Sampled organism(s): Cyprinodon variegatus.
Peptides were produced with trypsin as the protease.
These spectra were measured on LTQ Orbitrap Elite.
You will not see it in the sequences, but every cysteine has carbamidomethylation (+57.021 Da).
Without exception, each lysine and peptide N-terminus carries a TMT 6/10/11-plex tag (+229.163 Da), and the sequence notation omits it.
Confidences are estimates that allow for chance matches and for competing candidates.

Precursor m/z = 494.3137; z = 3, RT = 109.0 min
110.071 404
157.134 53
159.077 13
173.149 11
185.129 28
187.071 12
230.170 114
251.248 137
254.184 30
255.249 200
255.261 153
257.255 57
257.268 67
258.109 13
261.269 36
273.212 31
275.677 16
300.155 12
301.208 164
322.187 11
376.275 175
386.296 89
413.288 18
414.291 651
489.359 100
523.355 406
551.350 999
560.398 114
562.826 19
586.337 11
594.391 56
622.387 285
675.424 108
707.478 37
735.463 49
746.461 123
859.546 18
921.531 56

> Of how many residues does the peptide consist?
The peptide is 10 residues long.

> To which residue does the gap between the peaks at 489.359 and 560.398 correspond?
That is a gap of 71.039, so it matches alanine (A) (residue mass 71.037).

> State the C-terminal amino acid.
Lysine, K.

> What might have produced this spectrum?
1. ALHALADALK (0.99)

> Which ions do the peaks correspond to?
110.071 -> imm(H), 157.134 -> internal AL-CO, 159.077 -> internal AD-CO, 185.129 -> internal AL, 187.071 -> internal AD, 230.170 -> intact tag, 258.109 -> internal ADA, 273.212 -> a1+, 300.155 -> internal LAD, 301.208 -> b1+, 322.187 -> internal LHA, 376.275 -> y1+, 386.296 -> a2+, 414.291 -> b2+, 489.359 -> y2+, 523.355 -> a3+, 551.350 -> b3+, 560.398 -> y3+, 594.391 -> a4+, 622.387 -> b4+, 675.424 -> y4+, 746.461 -> y5+, 859.546 -> y6+, 921.531 -> b7+